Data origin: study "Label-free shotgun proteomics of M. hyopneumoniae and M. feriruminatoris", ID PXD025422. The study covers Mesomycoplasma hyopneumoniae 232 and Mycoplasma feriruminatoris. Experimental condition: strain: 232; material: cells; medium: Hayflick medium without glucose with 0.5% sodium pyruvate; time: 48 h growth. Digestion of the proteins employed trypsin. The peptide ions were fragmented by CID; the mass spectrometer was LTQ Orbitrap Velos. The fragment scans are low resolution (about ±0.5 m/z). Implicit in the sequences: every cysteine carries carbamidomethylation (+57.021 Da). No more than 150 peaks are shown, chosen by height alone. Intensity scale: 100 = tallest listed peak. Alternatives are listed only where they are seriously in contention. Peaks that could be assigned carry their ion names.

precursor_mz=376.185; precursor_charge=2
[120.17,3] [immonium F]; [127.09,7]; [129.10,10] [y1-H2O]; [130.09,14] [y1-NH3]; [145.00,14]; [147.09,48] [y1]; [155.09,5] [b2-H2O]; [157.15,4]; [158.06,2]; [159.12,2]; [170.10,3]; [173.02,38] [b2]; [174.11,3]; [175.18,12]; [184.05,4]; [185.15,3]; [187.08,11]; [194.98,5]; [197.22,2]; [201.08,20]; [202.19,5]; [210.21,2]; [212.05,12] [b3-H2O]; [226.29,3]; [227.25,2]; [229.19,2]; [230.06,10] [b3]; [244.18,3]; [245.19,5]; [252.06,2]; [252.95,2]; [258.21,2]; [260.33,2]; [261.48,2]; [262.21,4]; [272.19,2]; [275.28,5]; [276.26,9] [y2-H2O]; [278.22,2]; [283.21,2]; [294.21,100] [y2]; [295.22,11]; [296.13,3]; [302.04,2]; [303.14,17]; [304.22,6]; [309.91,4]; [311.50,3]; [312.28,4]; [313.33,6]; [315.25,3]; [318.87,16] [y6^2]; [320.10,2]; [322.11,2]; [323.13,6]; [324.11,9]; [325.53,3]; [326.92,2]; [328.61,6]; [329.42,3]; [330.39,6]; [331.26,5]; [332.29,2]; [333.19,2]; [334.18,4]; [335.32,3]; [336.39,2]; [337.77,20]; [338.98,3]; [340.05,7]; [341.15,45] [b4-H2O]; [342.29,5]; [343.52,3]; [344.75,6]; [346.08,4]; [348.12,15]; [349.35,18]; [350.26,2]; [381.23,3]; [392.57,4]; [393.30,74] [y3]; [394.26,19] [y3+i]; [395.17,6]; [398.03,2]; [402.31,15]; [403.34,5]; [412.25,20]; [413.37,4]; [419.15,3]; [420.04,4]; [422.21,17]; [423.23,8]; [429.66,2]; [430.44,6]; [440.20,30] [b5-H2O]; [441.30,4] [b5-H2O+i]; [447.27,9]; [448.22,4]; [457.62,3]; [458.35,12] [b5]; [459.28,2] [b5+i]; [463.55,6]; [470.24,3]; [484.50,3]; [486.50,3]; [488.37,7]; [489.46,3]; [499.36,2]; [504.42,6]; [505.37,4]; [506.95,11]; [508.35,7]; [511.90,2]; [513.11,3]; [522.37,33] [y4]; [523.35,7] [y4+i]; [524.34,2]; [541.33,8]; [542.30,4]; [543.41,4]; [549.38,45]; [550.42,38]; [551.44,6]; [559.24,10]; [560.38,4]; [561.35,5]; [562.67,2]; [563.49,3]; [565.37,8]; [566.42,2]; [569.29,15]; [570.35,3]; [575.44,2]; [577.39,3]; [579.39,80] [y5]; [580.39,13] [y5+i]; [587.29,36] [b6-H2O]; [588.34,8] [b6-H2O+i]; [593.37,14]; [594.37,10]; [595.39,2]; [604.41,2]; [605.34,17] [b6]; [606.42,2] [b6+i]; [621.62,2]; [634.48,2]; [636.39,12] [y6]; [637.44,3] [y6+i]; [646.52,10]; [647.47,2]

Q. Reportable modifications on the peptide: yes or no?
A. Negative.

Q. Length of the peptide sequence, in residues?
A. Residues: 7.

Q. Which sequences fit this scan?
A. DGGEVFK [confident]

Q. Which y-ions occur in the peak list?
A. y1, y2, y3, y4, y5 and y6.

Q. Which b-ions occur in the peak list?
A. b2, b3, b5 and b6.

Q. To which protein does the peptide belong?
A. DUF1410 domain-containing protein (mhp446, Q600K9, Mesomycoplasma hyopneumoniae), residues 1956 to 1962.

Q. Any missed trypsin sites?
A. No missed sites.